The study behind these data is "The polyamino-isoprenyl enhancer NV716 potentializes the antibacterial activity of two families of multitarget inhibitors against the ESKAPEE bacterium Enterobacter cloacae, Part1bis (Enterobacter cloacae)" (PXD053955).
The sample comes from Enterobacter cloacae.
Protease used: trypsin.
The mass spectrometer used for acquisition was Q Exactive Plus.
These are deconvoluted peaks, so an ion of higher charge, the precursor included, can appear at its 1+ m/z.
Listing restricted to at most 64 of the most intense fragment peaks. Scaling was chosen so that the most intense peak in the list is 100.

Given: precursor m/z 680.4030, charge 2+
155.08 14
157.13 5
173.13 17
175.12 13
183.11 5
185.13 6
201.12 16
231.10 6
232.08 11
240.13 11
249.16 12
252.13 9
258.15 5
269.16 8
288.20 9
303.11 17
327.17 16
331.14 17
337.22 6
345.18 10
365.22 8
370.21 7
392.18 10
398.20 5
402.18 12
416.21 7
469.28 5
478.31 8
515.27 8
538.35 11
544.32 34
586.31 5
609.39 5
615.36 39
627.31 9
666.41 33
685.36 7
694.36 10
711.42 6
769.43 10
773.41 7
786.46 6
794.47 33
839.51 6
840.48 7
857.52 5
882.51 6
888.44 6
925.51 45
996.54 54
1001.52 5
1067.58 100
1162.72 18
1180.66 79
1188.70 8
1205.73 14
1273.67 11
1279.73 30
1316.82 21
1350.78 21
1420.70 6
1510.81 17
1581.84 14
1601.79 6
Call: GPPLIK(carb)EIVTHI
Assignment confidence: toss-up
Other contenders: none in contention
Annotation:
155.08 14 b2
157.13 5 ?
173.13 17 ?
175.12 13 ?
183.11 5 ?
185.13 6 ?
201.12 16 ?
231.10 6 ?
232.08 11 ?
240.13 11 ?
249.16 12 ?
252.13 9 b3
258.15 5 ?
269.16 8 y2
288.20 9 ?
303.11 17 ?
327.17 16 ?
331.14 17 ?
337.22 6 a4
345.18 10 ?
365.22 8 b4
370.21 7 y3
392.18 10 ?
398.20 5 ?
402.18 12 ?
416.21 7 ?
469.28 5 y4
478.31 8 b5
515.27 8 ?
538.35 11 ?
544.32 34 ?
586.31 5 ?
609.39 5 ?
615.36 39 ?
627.31 9 ?
666.41 33 ?
685.36 7 ?
694.36 10 ?
711.42 6 ?
769.43 10 ?
773.41 7 ?
786.46 6 ?
794.47 33 ?
839.51 6 ?
840.48 7 ?
857.52 5 ?
882.51 6 y7
888.44 6 ?
925.51 45 ?
996.54 54 ?
1001.52 5 ?
1067.58 100 ?
1162.72 18 ?
1180.66 79 ?
1188.70 8 y10-NH3
1205.73 14 y10
1273.67 11 ?
1279.73 30 ?
1316.82 21 ?
1350.78 21 ?
1420.70 6 ?
1510.81 17 ?
1581.84 14 ?
1601.79 6 ?